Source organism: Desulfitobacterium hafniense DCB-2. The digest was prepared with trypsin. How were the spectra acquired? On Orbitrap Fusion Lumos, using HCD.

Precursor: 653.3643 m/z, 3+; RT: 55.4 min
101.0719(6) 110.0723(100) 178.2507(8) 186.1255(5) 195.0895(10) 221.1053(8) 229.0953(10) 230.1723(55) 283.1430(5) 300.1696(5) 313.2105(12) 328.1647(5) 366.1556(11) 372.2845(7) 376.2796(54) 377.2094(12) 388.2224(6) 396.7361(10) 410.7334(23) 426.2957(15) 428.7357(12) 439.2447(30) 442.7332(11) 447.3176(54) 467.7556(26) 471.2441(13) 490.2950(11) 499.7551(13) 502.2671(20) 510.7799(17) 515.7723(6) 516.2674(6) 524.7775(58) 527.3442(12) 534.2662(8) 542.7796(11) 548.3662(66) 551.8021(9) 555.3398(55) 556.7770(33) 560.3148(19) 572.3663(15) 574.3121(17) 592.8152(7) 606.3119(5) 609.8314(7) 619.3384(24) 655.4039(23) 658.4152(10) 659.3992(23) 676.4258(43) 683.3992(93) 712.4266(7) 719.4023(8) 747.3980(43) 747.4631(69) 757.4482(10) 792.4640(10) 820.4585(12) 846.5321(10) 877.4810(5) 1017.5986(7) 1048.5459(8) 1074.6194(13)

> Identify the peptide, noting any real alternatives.
[TMT6plex]-M[Oxidation]LEQHGGNVAQTAK[TMT6plex]
How sure: high

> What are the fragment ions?
  101.0719 immonium Q
  110.0723 immonium H
  195.0895 internal-HG
  229.0953 internal-GGN
  230.1723 whole tag
  328.1647 internal-GGNV
  366.1556 internal-HGGN
  376.2796 y1+
  377.2094 b1+
  426.2957 b2-CH4SO+
  442.7332 b5++
  447.3176 y2+
  471.2441 b6++
  490.2950 b2+
  499.7551 b7++
  548.3662 y3+
  555.3398 b3-CH4SO+
  556.7770 b8++
  606.3119 b9++
  619.3384 b3+
  658.4152 y4-H2O+
  659.3992 y4-NH3+
  676.4258 y4+
  683.3992 b4-CH4SO+
  719.4023 a4+
  747.3980 b4+
  747.4631 y5+
  820.4585 b5-CH4SO+
  846.5321 y6+
  877.4810 b6-CH4SO+
  1017.5986 y8+
  1048.5459 b8-CH4SO+
  1074.6194 y9+

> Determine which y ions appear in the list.
y1, y2, y3, y4, y5, y6, y8 and y9.

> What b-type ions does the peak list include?
b1, b2, b3, b4, b5, b6, b7, b8 and b9.

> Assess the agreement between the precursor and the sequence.
Against the calculated m/z of 653.3558, the error is +12.9 ppm.